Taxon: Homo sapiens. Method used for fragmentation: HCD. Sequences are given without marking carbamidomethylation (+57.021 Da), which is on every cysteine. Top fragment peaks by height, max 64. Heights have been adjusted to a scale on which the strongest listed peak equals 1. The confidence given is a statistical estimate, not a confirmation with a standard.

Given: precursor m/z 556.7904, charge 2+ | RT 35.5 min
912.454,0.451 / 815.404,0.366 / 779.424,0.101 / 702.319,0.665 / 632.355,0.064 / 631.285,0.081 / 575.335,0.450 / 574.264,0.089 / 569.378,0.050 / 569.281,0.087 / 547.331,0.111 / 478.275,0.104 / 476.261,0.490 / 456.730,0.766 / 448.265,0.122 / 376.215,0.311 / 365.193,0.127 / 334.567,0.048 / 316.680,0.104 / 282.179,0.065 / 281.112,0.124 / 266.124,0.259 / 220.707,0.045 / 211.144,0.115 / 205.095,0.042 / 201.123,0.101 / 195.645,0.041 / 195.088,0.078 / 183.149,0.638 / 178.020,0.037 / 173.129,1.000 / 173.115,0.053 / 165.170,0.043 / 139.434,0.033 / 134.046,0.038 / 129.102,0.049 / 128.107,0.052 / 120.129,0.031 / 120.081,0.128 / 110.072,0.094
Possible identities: {"TVPLAGHVGFD": "almost certain, 99%"}
Modified residues: none; Molecular formula: C51H77N13O15; Theoretical neutral mass: 1111.5662 Da; Backbone bonds with an ion: 7 of 10; Species: Homo sapiens; Precursor neutral mass: 1111.566 Da
Explained peaks: 110.072 [immonium H]; 120.081 [immonium F]; 134.046 [y1+]; 173.129 [a2+]; 183.149 [internal PL-CO]; 195.088 [internal GH]; 201.123 [b2+]; 205.095 [internal GF]; 211.144 [internal PL]; 266.124 [internal AGH]; 281.112 [y2+]; 282.179 [internal PLA]; 365.193 [internal AGHV]; 456.730 [y9++]; 476.261 [internal PLAGH]; 574.264 [y5+]; 631.285 [y6+]; 702.319 [y7+]; 815.404 [y8+]; 912.454 [y9+]